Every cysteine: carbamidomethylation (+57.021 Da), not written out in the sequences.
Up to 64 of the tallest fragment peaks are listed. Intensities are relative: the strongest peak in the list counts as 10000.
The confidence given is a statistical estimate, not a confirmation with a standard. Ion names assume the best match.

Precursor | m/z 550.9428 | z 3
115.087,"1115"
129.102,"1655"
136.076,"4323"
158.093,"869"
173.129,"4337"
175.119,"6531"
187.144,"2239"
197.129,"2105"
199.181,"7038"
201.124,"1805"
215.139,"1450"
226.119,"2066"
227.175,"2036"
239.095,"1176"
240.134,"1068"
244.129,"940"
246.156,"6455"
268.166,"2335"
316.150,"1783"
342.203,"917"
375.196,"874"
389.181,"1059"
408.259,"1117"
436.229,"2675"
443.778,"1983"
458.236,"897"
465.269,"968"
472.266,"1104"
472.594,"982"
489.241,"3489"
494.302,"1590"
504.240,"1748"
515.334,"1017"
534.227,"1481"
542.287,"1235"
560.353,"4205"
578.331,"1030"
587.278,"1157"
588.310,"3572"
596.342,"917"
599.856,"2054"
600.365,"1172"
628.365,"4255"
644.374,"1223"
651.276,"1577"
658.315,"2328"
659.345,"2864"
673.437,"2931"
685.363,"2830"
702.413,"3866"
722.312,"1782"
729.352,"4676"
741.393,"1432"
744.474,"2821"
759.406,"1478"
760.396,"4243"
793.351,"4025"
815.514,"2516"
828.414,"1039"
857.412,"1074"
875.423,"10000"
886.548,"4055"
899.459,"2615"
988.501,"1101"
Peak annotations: y1 175.12, y2 246.16, y7-CH4SO 729.35, Y immonium 136.08, y7 793.35, y6-CH4SO 658.32, y6 722.31, y4 504.24, y5 651.28, b6 759.41, b6-H2O 741.39, y5-CH4SO 587.28, b2-H2O 240.13, int PQY 389.18, b5-H2O 578.33, b5 596.34, y3 375.20, y1-NH3 158.09
Likeliest peptide: EKLPQYVAAM[Oxidation]EEAR (99%)
Mass error: -1.1 ppm | Share of listed intensity explained: 28% | Cleavages seen: 9 of 13 | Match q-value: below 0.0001 | Species: Frankia alni | Measured neutral mass: 1649.807 Da | Residues the ladder does not order: E1-Q5

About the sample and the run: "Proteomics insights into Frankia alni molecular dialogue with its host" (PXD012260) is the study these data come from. Species: Frankia alni ACN14a. Experimental condition: strain: ACN14a. Proteolysis was carried out with trypsin. The measurements were made on Q Exactive.